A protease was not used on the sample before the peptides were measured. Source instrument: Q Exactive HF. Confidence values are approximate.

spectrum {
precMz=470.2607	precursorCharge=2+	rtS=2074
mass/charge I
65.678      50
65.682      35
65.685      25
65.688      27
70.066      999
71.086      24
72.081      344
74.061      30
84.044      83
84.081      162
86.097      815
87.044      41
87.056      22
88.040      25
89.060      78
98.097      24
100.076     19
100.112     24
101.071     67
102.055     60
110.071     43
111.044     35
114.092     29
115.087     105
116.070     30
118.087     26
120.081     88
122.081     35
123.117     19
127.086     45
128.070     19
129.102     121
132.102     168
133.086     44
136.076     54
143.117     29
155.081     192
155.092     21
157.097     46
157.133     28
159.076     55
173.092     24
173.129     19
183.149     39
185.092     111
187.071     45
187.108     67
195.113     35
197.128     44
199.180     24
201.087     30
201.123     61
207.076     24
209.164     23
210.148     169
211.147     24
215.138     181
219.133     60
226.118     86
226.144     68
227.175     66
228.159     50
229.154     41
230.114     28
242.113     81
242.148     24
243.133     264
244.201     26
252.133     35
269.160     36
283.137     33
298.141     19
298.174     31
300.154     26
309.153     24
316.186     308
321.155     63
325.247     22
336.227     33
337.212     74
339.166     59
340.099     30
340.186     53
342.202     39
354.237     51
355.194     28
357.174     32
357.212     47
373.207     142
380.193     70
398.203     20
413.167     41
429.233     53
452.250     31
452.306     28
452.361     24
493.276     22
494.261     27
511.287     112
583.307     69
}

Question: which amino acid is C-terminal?
L/I = leucine or isoleucine.

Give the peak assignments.
132.10 (y1 +L), 357.21 (y3 +PQ), 511.29 (y5 +PG), 243.13 (b2 +LE), 342.20 (b3 +V), 429.23 (b4 +S), 583.31 (b6 +PG), 114.09 (y1-H2O), 242.15 (y2-H2O), 340.19 (y3-NH3), 494.26 (y5-NH3), 215.14 (a2), 127.09 (int. PG-CO), 155.08 (int. PG), 157.10 (int. SP-CO), 185.09 (int. SP), 187.11 (int. VS), 226.12 (int. PQ), 242.11 (int. SPG), 252.13 (int. PGP), 283.14 (int. GPQ), 339.17 (int. SPGP), 380.19 (int. PGPQ), 70.07 (P immonium), 72.08 (V immonium), 84.04 (E-H2O immonium), 86.10 (L/I immonium), 101.07 (Q immonium), 102.06 (E immonium)

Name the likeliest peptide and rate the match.
LEVSPGPQL
Chance of being right: 90%